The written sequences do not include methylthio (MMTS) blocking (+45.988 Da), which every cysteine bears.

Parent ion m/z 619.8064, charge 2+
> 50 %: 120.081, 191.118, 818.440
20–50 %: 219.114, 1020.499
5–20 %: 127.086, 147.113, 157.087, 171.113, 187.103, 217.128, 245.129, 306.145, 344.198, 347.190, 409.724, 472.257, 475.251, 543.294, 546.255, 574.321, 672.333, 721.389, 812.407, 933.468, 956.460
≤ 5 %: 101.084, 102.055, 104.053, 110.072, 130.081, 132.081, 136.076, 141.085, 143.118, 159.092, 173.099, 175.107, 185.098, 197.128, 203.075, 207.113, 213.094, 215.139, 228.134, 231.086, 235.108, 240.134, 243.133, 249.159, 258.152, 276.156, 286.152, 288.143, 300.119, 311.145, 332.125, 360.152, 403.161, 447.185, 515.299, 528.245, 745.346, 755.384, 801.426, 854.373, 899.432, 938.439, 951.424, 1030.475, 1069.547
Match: AFSDPFVQAEK, high
Modified residues: none
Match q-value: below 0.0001
Protein: Heat shock 70 kDa protein 4 (HSPA4, A0A1D5PPF8)
Taxon: Gallus gallus
Observed mass: 1237.598 Da
Residues the ladder does not order: A1-F2
Fragment matches: y1+ +K = 147.113; y2+ +E = 276.156; y3+ +A = 347.190; y4+ +Q = 475.251; y5+ +V = 574.321; y6+ +F = 721.389; y7+ +P = 818.440; y7++ = 409.724; y8+ +D = 933.468; y9+ +S = 1020.499; b2+ +AF = 219.114; b3+ +S = 306.145; b4-H2O+ = 403.161; a2+ = 191.118; int. FS-CO = 207.113; int. VQ = 228.134; int. FS = 235.108; int. PF = 245.129; int. SDP = 300.119; int. PFV = 344.198; int. DPF = 360.152; int. FSDP = 447.185; int. PFVQ = 472.257; int. PFVQA = 543.294; int. PFVQAE = 672.333; imm(E) = 102.055; imm(F) = 120.081

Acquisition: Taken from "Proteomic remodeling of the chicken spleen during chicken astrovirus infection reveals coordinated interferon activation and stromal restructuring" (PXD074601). Sample: Gallus gallus. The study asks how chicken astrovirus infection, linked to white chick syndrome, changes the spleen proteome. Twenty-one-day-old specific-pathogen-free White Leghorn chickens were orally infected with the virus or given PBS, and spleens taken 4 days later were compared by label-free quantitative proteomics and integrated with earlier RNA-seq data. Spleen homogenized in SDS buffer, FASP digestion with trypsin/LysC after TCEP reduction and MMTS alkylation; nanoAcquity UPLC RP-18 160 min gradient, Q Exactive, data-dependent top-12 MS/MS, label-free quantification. Sample details: strain: specific-pathogen-free White Leghorn; material: spleen; time: 4 days post-infection. Peptides were generated by digestion with trypsin. Instrument of acquisition: Q Exactive.